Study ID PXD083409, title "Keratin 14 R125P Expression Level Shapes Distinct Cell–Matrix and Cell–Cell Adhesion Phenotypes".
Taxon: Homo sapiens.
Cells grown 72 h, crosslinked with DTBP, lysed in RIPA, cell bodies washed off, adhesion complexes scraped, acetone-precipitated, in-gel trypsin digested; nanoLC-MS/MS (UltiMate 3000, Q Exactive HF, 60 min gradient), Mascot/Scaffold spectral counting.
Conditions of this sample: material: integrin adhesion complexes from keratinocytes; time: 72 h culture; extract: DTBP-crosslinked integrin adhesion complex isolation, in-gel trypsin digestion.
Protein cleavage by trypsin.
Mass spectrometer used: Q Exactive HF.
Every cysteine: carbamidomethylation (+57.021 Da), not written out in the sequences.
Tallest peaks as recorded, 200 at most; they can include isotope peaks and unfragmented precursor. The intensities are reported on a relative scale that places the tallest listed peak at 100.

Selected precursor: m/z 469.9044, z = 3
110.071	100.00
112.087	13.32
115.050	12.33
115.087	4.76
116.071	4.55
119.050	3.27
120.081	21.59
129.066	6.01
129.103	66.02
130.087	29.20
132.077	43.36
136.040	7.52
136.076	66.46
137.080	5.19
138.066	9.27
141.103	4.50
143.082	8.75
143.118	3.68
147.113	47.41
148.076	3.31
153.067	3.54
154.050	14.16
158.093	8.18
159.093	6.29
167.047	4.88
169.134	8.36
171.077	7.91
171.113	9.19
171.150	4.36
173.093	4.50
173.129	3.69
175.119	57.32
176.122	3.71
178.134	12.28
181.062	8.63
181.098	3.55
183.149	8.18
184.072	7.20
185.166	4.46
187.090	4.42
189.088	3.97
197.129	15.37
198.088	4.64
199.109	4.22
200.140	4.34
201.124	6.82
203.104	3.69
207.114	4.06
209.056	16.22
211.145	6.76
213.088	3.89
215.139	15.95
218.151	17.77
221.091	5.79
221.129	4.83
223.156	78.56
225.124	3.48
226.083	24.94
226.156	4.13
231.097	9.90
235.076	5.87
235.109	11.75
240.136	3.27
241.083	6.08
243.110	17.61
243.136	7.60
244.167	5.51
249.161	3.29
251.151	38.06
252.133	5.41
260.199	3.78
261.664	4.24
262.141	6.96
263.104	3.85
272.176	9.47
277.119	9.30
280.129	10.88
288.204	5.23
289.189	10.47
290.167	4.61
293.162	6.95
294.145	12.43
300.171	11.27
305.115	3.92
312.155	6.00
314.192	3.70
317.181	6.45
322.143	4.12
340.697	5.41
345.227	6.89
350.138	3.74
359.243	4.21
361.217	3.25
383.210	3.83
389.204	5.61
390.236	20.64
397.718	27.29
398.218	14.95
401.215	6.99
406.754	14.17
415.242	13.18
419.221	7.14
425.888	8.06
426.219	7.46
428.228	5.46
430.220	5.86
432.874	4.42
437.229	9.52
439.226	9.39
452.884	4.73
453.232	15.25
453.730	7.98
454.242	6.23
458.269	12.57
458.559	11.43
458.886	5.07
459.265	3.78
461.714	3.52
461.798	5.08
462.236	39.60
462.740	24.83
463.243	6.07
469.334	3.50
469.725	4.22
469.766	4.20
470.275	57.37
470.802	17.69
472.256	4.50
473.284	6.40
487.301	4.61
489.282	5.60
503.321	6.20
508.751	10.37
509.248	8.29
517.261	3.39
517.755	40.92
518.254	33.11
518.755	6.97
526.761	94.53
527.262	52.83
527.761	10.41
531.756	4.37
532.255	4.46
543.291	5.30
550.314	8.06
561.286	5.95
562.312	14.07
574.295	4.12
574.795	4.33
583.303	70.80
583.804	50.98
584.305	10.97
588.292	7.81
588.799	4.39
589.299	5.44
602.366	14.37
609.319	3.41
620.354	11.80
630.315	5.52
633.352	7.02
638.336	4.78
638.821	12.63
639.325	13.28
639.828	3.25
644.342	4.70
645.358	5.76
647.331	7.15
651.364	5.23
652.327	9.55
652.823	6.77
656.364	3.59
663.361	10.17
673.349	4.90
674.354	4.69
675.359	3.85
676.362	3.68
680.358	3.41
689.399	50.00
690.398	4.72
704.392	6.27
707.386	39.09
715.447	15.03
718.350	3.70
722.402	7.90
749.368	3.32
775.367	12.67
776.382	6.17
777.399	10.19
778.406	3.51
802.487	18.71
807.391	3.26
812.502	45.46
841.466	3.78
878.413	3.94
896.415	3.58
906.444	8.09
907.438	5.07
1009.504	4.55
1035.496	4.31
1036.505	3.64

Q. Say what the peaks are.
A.
Imm-R-NH3: 112.09
Imm-F: 120.08
y1-NH3+: 158.09
y1+: 175.12
y1+ 13C: 176.12
b2-NH3+: 226.08
b2+: 243.11
y2-NH3+: 314.19
y5++: 340.70
y6-NH3++: 389.20
y6++: 397.72
y6++ 13C: 398.22
y3-NH3+: 415.24
y7-H2O++: 453.23
y7-H2O++ 13C: 453.73
y7++: 462.24
y7++ 13C: 462.74
y7++ 13C2: 463.24
y8-H2O++: 517.76
y8-H2O++ 13C: 518.25
y8-H2O++ 13C2: 518.76
y8++: 526.76
y8++ 13C: 527.26
y8++ 13C2: 527.76
y4-NH3+: 562.31
y9-H2O++: 574.30
y9-NH3++: 574.80
y9++: 583.30
y9++ 13C: 583.80
y9++ 13C2: 584.31
y10-NH3++: 638.82
y10-NH3++ 13C: 639.33
y10-NH3++ 13C2: 639.83
y10++: 647.33
y5-NH3+: 663.36
y6-NH3+: 777.40
y6-NH3+ 13C: 778.41
y7-NH3+: 906.44
y8-NH3+: 1035.50
y8-NH3+ 13C: 1036.51

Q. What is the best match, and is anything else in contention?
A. NQLEENTFTRR
Posterior probability: 0.99
Competing matches: none

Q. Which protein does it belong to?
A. Isoform 3 of Dystonin (DST, Q03001-3), residues 1240 to 1250.